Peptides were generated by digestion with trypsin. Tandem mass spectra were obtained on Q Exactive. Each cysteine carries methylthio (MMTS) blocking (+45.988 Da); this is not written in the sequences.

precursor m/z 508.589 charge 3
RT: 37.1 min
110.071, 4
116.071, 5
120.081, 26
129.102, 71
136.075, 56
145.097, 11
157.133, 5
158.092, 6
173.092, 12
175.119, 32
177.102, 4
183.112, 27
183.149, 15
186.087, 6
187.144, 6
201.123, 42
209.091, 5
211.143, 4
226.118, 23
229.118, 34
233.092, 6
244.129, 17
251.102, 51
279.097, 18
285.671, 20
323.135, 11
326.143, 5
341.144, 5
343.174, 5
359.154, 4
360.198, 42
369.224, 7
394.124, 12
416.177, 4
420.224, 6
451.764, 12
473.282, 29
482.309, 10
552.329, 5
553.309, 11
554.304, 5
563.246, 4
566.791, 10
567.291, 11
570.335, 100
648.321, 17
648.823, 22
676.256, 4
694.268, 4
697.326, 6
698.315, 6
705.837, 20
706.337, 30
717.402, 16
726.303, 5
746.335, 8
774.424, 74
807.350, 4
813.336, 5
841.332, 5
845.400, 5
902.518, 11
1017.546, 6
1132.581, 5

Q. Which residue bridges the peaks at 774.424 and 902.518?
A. The spacing comes out at 128.094. That corresponds to lysine (K), residue mass 128.095.

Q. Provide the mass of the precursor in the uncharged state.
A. From (m/z − 1.00728) × 3 we get 1522.745 Da.

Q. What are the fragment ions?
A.
175.119: y1
360.198: y3
473.282: y4
570.335: y5
285.671: y5^2
717.402: y6
774.424: y7
902.518: y8
451.764: y8^2
1017.546: y9
1132.581: y10
566.791: y10^2
648.321: y11^2
705.837: y12^2
229.118: b2
807.350: b7
158.092: y1-NH3
343.174: y3-NH3
553.309: y5-NH3
697.326: y12-NH3^2
201.123: a2
183.149: internal PL-CO
186.087: internal GQ
211.143: internal PL
244.129: internal DK
251.102: internal DY-CO
279.097: internal DY
359.154: internal DDK
394.124: internal DYD
416.177: internal DDKG
120.081: F immonium
136.075: Y immonium
567.291: y10^2 isotope
648.823: y11^2 isotope
706.337: y12^2 isotope

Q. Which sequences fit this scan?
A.
#1 IDYDDKGFPLGQR: high, 99%

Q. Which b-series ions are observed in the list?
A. b2 and b7.

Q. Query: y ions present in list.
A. y1, y3, y4, y5, y6, y7, y8, y9, y10, y11 and y12.

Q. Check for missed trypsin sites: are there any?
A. Total missed: 1 (after K6).

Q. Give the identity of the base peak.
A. m/z 570.335 is assigned as y5, that is, the last 5 residues (PLGQR), charge 1+.